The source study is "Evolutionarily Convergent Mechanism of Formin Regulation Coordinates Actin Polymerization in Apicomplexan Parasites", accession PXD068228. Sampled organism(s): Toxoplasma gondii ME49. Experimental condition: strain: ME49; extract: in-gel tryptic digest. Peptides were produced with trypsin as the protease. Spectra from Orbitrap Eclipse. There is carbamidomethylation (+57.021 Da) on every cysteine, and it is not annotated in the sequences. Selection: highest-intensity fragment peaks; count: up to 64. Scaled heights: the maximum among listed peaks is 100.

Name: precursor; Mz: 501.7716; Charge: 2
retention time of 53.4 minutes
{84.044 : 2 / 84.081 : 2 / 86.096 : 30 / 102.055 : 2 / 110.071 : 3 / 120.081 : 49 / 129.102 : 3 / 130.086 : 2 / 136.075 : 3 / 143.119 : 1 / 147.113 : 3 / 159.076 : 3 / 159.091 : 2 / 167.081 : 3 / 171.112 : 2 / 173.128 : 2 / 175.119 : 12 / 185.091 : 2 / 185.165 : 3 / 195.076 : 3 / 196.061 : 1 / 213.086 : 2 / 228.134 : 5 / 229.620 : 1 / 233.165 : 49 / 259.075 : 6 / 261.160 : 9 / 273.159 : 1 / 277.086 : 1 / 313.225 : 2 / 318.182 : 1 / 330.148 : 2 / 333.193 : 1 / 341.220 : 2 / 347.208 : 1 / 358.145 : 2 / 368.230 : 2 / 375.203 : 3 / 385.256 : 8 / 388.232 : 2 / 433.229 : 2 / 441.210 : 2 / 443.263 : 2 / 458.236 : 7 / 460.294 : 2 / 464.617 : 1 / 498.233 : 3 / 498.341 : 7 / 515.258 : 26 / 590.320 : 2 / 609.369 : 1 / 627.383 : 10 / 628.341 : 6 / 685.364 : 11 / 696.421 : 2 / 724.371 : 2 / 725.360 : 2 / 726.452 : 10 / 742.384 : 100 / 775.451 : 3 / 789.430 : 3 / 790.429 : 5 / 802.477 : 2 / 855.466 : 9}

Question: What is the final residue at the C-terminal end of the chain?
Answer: Arginine, written R.

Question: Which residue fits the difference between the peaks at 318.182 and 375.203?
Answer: A gap of 57.021 fits glycine (G), residue mass 57.021.

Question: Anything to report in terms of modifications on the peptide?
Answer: None.

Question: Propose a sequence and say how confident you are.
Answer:
  FLGGLGPADR, 0.99

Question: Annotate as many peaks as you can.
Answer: 86.096 [immonium L/I]; 120.081 [immonium F]; 143.119 [int. LG-CO]; 171.112 [int. LG]; 175.119 [y1]; 228.134 [int. LGG]; 233.165 [a2]; 261.160 [b2]; 318.182 [b3]; 341.220 [int. LGGL]; 347.208 [a4]; 375.203 [b4]; 441.210 [y4-NH3]; 458.236 [y4]; 498.233 [y5-NH3]; 515.258 [y5]; 628.341 [y6]; 685.364 [y7]; 724.371 [y8-H2O]; 725.360 [y8-NH3]; 742.384 [y8]; 855.466 [y9]

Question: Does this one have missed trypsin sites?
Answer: Count: 0.